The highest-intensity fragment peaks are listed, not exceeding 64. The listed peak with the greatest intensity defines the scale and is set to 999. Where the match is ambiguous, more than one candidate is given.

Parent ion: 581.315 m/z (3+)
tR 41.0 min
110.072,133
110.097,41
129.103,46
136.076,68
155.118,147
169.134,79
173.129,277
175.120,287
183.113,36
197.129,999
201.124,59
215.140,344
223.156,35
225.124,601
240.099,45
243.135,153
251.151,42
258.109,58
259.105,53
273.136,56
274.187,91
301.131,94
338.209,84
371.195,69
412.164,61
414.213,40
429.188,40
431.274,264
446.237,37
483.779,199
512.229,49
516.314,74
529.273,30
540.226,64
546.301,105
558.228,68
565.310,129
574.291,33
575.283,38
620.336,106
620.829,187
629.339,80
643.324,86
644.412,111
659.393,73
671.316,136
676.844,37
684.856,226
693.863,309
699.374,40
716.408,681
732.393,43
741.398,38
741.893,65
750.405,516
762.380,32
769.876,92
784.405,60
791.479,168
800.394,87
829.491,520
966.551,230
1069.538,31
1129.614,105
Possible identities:
#1 [Acetyl]-SLLEQYHLGLDQKR	99%
Modified residues: acetylation on the N-terminus
Chemical formula: C77H124N22O24
Share of listed intensity explained: 66%
Cleavages seen: 10 of 13
Source protein: Beta-glucuronidase (GUSB, P08236)
Taxon: Homo sapiens
Precursor neutral mass: 1740.923 Da
Order taken from the database: S1-L2, G9-L10, Q12-K13
Peak identities:
110.072,133 "imm(H)"
110.097,41 "n/a"
129.103,46 "n/a"
136.076,68 "imm(Y)"
155.118,147 "n/a"
169.134,79 "n/a"
173.129,277 "n/a"
175.120,287 "y1"
183.113,36 "n/a"
197.129,999 "n/a"
201.124,59 "n/a"
215.140,344 "a2"
223.156,35 "int. HL-CO"
225.124,601 "b2-H2O"
240.099,45 "int. EQ-H2O"
243.135,153 "b2"
251.151,42 "int. HL"
258.109,58 "int. EQ"
259.105,53 "n/a"
273.136,56 "int. YH-CO"
274.187,91 "n/a"
301.131,94 "int. YH"
338.209,84 "b3-H2O"
371.195,69 "int. LEQ"
412.164,61 "n/a"
414.213,40 "int. YHL"
429.188,40 "int. QYH"
431.274,264 "y3"
446.237,37 "n/a"
483.779,199 "y8²⁺"
512.229,49 "n/a"
516.314,74 "n/a"
529.273,30 "y4-NH3"
540.226,64 "n/a"
546.301,105 "y4"
558.228,68 "int. EQYH"
565.310,129 "y9²⁺"
574.291,33 "n/a"
575.283,38 "n/a"
620.336,106 "y10-H2O²⁺"
620.829,187 "y10-NH3²⁺"
629.339,80 "y10²⁺"
643.324,86 "n/a"
644.412,111 "n/a"
659.393,73 "n/a"
671.316,136 "n/a"
676.844,37 "n/a"
684.856,226 "y11-H2O²⁺"
693.863,309 "y11²⁺"
699.374,40 "y6-NH3"
716.408,681 "y6"
732.393,43 "n/a"
741.398,38 "y12-H2O²⁺"
741.893,65 "y12-NH3²⁺"
750.405,516 "y12²⁺"
762.380,32 "n/a"
769.876,92 "n/a"
784.405,60 "b13²⁺"
791.479,168 "n/a"
800.394,87 "n/a"
829.491,520 "y7"
966.551,230 "y8"
1069.538,31 "n/a"
1129.614,105 "y9"

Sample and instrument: The sample originates from Homo sapiens. For digestion, trypsin was used. Peptide fragmentation: HCD.